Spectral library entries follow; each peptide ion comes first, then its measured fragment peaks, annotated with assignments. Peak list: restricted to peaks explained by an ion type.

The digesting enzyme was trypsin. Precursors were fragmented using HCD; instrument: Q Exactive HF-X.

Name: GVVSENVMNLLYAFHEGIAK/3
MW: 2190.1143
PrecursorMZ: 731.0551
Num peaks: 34
120.083 206 immonium F
129.104 999 a2
136.077 114 immonium Y
147.114 131 y1
157.099 608 b2
186.127 94 internal-NV-CO
187.109 174 internal-VS
200.142 72 y2-H2O
214.120 89 internal-NV
217.084 124 internal-SE
218.152 154 y2
246.093 91 internal-MN
256.169 216 b3
331.128 185 internal-SEN
343.203 78 b4
359.178 134 internal-MNL
388.259 82 y4
430.198 249 internal-VSEN
517.300 89 y5
518.280 74 y9^2
654.367 144 y6
753.900 169 y13^2
754.405 225 y13^2+i
801.436 187 y7
803.429 93 y14^2
860.460 158 y15^2
872.475 306 y8
968.503 269 y17^2
1018.026 93 y18^2
1035.539 498 y9
1148.618 279 y10
1261.699 112 y11
1375.749 162 y12
1506.795 126 y13
Chance of being right: 99%